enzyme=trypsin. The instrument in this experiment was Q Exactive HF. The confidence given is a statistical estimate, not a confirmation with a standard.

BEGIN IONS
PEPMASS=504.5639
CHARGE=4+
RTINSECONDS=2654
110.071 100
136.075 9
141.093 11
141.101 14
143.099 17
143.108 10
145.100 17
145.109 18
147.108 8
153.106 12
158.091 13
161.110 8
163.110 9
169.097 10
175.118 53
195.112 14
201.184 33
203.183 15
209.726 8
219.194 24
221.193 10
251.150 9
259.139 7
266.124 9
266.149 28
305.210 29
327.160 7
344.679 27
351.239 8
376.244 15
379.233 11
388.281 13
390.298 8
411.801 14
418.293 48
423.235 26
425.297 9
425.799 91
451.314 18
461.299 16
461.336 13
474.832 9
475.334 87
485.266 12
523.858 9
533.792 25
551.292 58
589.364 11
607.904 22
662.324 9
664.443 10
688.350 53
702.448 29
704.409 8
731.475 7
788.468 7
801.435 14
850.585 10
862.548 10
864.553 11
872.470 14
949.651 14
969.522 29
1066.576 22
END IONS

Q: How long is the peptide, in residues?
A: A total of 12 residues.

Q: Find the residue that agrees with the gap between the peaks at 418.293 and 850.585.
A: The match is lysine (K) with an iTRAQ 8-plex tag: gap 432.292, residue mass 432.300.

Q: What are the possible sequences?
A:
  (+304.21)-LK(+304.21)VPPALHQFTR (secure, 99%)

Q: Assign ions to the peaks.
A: 110.071 -> immonium H, 141.101 -> internal-PA-CO, 158.091 -> y1-NH3, 169.097 -> internal-PA, 175.118 -> y1, 195.112 -> internal-PP, 251.150 -> internal-LH, 259.139 -> y2-NH3, 266.124 -> internal-HQ, 266.149 -> internal-PPA, 305.210 -> tag ion, 344.679 -> y5++, 379.233 -> internal-PPAL, 390.298 -> a1, 418.293 -> b1, 423.235 -> y3, 425.799 -> b2++, 475.334 -> b3++, 485.266 -> y8++, 523.858 -> b4++, 533.792 -> y9++, 551.292 -> y4, 607.904 -> b6++, 664.443 -> b7++, 688.350 -> y5, 801.435 -> y6, 850.585 -> b2, 872.470 -> y7, 949.651 -> b3, 969.522 -> y8, 1066.576 -> y9

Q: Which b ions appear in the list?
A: b1, b2, b3, b4, b6 and b7.

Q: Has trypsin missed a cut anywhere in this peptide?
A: Cleavage did not occur after K2; the total is 1.

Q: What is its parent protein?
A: 60S ribosomal protein L7a (CFC21_066623, A0A9R1H6G3), residues 68 to 79; it is shared, with other genes numbering 4.